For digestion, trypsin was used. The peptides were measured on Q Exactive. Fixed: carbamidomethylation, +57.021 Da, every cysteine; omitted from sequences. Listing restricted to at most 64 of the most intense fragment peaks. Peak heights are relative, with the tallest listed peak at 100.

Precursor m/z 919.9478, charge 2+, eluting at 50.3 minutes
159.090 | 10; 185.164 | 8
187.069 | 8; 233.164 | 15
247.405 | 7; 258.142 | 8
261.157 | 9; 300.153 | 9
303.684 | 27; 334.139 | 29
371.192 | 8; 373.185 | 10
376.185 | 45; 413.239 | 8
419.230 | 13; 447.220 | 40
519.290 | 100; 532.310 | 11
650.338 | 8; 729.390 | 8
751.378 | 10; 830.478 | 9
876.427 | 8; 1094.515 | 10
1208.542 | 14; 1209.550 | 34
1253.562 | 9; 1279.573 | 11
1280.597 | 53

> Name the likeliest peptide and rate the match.
LFDALADGGEVTMPFQK (prob. 90%)

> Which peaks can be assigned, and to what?
187.07: internal-DA, 233.16: a2, 258.14: y2-NH3, 261.16: b2, 300.15: internal-DAL, 334.14: internal-FDA, 371.19: internal-DALA, 373.19: internal-PFQ, 376.19: b3, 419.23: a4, 447.22: b4, 519.29: y4, 650.34: y5, 751.38: y6, 1208.54: y11, 1279.57: y12

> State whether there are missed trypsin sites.
None were missed.